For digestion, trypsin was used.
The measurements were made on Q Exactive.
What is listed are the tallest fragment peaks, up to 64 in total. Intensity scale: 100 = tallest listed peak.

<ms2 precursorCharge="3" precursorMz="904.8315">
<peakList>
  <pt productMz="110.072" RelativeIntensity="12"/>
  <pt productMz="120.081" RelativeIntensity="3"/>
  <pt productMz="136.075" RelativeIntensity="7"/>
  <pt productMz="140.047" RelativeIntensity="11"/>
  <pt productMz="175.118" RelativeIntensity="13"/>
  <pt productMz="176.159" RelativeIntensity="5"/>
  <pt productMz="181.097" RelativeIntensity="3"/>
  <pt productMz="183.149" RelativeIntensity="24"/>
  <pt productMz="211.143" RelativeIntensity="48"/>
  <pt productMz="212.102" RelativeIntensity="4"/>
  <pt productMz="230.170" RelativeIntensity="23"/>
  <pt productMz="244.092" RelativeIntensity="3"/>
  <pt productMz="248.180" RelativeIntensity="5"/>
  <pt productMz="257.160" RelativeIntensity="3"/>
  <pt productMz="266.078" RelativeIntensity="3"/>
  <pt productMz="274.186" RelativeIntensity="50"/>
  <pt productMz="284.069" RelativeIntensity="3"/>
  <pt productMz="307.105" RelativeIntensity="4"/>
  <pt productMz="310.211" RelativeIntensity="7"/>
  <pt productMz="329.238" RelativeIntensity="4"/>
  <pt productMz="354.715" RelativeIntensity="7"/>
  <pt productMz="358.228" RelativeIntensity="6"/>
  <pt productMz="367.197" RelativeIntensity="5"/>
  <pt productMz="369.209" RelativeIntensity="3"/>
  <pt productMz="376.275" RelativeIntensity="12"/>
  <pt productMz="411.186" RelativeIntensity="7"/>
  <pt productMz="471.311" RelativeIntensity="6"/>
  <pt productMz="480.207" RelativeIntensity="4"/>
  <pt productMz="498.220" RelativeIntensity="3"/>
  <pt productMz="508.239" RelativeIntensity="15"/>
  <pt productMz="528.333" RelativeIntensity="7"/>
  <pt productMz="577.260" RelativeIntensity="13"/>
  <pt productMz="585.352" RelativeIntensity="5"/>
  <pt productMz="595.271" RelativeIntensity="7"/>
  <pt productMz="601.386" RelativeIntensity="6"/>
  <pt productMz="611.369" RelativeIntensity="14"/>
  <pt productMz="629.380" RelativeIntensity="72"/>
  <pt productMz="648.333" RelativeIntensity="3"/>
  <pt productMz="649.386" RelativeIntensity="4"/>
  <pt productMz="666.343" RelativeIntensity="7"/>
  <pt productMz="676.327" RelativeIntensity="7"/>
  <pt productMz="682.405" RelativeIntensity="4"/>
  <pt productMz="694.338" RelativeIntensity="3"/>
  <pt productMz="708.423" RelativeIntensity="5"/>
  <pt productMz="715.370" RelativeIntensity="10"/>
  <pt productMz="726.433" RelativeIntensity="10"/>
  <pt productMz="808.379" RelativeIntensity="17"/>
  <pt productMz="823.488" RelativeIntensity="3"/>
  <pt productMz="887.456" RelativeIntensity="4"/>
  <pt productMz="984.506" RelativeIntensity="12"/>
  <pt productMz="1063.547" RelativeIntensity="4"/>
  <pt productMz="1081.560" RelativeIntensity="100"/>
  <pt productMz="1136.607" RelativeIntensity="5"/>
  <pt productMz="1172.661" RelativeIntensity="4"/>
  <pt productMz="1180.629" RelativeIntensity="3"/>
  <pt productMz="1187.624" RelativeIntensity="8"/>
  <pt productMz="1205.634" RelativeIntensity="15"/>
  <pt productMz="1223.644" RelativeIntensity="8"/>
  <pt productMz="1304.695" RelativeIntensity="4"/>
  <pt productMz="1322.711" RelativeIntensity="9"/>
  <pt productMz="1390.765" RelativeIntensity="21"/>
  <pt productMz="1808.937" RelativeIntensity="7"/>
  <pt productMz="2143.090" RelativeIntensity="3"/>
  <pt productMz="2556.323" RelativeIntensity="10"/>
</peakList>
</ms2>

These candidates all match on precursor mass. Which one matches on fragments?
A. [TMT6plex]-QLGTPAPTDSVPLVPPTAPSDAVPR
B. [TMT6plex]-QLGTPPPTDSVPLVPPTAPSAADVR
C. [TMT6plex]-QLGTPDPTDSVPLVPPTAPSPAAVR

Candidate B. The b and y ions that match come to 6 for A, 17 for B and 8 for C.

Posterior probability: 99%
Annotation: y(11) = 1081.560, b(4) = 629.380, y(2) = 274.186, int PL = 211.143, int PL-CO = 183.149, cleaved tag = 230.170, y(14) = 1390.765, int PPPTD = 508.239, b(10)-H2O = 1205.634, b(4)-H2O = 611.369, y(1) = 175.118, y(10) = 984.506, b(5) = 726.433, y(7) = 715.370, b(11) = 1322.711, b(10) = 1223.644, b(3) = 528.333, int VPL = 310.211, int PPTD = 411.186, int PPPTDS = 595.271, a(4) = 601.386, b(1) = 358.228, b(2) = 471.311, int PPTA = 367.197, b(9) = 1136.607, b(5)-H2O = 708.423, y(9) = 887.456, b(11)-H2O = 1304.695, y(11)-H2O = 1063.547, y(12) = 1180.629, int PPTDS = 498.220, int LGTP = 369.209, b(6) = 823.488, y(2)-NH3 = 257.160